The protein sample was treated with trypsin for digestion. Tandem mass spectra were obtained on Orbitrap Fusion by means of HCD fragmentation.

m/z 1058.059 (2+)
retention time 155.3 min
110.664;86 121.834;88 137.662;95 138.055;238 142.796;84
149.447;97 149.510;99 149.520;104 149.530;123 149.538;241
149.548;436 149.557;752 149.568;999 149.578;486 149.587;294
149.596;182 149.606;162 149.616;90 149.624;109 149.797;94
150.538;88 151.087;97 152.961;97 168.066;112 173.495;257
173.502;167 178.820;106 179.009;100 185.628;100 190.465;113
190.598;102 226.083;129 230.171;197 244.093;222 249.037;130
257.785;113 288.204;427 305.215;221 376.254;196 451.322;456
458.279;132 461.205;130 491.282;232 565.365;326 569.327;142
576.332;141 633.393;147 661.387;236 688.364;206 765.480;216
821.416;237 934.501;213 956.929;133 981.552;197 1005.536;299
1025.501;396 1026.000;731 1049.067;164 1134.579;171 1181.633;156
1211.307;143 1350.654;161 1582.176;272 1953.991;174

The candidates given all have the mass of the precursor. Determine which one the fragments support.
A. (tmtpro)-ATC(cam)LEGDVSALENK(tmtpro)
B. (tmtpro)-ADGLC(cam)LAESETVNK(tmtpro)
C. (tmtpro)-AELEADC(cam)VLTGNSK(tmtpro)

Option: B; peptide: (tmtpro)-ADGLC(cam)LAESETVNK(tmtpro). b and y ions with a match: 3 for A, 13 for B and 2 for C.

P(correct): 90%
Fragment ions:
305.215,intact tag
376.254,b1
451.322,y1
491.282,b2
565.365,y2
633.393,a4
661.387,b4
765.480,y4
821.416,b5
934.501,b6
981.552,y6
1005.536,b7
1049.067,prec-H2O^2
1134.579,b8
1181.633,y8
1350.654,b10